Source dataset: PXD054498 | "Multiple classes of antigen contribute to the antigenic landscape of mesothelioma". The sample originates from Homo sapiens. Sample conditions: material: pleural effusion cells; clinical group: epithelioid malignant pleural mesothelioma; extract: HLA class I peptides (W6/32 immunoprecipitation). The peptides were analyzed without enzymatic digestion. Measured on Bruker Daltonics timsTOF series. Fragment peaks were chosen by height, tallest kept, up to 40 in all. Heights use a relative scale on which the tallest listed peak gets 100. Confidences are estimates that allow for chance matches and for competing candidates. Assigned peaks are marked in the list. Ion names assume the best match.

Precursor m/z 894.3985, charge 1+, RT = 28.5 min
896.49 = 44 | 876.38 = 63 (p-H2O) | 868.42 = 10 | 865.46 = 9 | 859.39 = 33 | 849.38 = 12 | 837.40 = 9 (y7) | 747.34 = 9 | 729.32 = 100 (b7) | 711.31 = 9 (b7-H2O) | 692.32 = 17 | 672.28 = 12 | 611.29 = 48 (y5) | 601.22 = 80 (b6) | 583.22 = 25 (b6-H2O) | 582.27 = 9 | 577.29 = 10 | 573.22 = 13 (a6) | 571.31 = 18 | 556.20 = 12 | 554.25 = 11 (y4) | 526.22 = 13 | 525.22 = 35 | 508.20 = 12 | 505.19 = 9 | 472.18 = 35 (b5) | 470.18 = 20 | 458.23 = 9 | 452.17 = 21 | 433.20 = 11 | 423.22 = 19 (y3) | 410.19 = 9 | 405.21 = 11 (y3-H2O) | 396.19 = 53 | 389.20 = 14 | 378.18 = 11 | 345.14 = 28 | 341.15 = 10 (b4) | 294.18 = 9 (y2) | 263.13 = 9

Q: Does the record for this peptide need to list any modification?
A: No.

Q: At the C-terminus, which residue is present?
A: F, phenylalanine.

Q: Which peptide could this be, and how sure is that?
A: GPEGMEKF (firm)

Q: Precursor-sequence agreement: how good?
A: The theoretical m/z is 894.4026, which gives an error of -4.6 ppm.

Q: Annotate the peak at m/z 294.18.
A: The peak at m/z 294.18 is y2: the last 2 residues (KF), charge 1+.

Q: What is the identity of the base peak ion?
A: The peak at m/z 729.32 is the ion b7, which here means the first 7 residues (GPEGMEK), charge 1+.

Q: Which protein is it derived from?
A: DCN1-like protein 4 (DCUN1D4, Q92564), residues 121 to 128 (other genes whose proteins hold it: 1).